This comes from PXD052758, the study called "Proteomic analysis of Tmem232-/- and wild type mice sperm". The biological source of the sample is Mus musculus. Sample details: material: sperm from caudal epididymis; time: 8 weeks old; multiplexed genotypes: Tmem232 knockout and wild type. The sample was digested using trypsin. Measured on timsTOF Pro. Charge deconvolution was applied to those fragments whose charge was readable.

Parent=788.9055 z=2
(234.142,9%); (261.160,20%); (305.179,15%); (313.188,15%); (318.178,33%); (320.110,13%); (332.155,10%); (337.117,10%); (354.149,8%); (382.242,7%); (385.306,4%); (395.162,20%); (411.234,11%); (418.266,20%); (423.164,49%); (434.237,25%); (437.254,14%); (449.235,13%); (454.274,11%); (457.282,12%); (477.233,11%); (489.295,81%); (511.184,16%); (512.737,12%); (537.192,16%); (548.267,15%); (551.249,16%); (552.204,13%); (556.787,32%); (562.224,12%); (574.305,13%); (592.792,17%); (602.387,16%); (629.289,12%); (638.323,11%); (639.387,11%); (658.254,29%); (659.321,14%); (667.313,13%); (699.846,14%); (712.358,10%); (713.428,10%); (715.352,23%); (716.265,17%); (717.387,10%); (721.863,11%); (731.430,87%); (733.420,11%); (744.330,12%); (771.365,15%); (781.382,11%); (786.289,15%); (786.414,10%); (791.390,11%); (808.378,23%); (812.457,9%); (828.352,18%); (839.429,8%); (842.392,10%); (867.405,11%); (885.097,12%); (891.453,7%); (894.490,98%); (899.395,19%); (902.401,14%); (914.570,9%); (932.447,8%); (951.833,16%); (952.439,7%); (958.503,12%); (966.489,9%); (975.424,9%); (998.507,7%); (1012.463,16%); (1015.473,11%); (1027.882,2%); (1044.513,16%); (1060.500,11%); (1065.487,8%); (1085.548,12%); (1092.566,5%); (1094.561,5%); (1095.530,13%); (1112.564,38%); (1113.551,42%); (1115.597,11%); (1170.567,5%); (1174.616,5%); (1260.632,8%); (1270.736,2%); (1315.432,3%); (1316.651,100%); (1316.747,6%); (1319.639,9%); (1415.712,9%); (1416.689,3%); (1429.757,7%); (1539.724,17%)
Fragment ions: 234.142 y2 +SK | 305.179 y3 +A | 418.266 y4 +L | 602.387 y6 +IA | 731.430 y7 +E | 894.490 y8 +Y | 1112.564 y9 +W(diox) | 556.787 y9(2+) | 1316.651 y11 +GF | 261.160 b2 +FL | 318.178 b3 +G | 975.424 b7 | 713.428 y7-H2O | 1094.561 y9-H2O | 1095.530 y9-NH3 | 548.267 y9-NH3(2+) | 423.164 internal GFW(diox) | 477.233 internal YEIA | 511.184 internal W(diox)YE | 658.254 internal FW(diox)YE
Leading candidate: FLGFW(diox)YEIALASK
P(correct): 0.90
Close rivals: none found
Modified residues: dioxidation on W5; Precursor mass error: -0.6 ppm; Intensity explained: 39%; Backbone bonds with an ion: 9 of 12; Taxon: Mus musculus; Precursor neutral mass: 1575.796 Da